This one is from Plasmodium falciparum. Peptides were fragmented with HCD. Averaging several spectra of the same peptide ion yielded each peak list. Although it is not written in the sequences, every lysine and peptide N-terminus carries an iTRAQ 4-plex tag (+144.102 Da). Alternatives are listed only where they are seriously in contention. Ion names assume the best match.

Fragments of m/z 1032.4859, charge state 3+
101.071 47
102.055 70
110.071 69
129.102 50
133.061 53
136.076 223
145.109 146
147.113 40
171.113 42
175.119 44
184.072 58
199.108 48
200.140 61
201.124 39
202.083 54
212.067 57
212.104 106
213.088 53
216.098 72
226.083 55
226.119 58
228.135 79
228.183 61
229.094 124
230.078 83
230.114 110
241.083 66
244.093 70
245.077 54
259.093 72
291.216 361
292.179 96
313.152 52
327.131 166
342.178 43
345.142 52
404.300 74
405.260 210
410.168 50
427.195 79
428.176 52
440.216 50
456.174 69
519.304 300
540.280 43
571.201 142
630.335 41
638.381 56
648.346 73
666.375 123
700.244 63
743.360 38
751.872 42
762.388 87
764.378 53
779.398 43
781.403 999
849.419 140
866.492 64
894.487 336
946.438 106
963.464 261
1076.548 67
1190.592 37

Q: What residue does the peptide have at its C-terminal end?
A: K, lysine.

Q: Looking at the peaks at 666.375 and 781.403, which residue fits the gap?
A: Gap: 115.028 | Match: aspartate (D) | Residue mass: 115.027

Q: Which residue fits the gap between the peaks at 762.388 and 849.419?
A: Spacing 87.031 -> serine (S), residue mass 87.032.

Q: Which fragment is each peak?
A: 291.216 y1 +K, 648.346 y4 +ENN, 762.388 y5 +N, 849.419 y6 +S, 963.464 y7 +N, 1076.548 y8 +I, 1190.592 y9 +N, 751.872 y12^2 +PTN, 292.179 b1 +F, 405.260 b2 +L, 519.304 b3 +N, 666.375 b4 +F, 781.403 b5 +D, 894.487 b6 +I, 630.335 y4-H2O, 946.438 y7-NH3, 743.360 y12-NH3^2, 764.378 b5-NH3, 638.381 a4, 866.492 a6, 171.113 internal PT-CO, 184.072 internal NS-H2O, 199.108 internal PT, 200.140 internal LN-CO, 202.083 internal NS, 212.104 internal PN, 216.098 internal TN, 226.083 internal NE-H2O, 228.135 internal LN, 229.094 internal NN, 230.078 internal ND, 244.093 internal NE, 245.077 internal DE, 313.152 internal PTN, 327.131 internal PND, 342.178 internal NNI, 427.195 internal PTNN, 440.216 internal DIPN, 456.174 internal PNDE, 540.280 internal PTNNI, 571.201 internal PNDED, 700.244 internal PNDEDE, 102.055 immonium E, 145.109 cleaved tag

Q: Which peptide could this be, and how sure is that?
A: FLNFDIPNDEDEPTNNINSNENNK
How sure: 99%
Could also be: nothing close

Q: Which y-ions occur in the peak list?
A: y1, y4, y5, y6, y7, y8, y9 and y12.

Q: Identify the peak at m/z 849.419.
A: Ion y6 is the peak at m/z 849.419: the last 6 residues (SNENNK), charge 1+.

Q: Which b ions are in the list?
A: b1, b2, b3, b4, b5 and b6.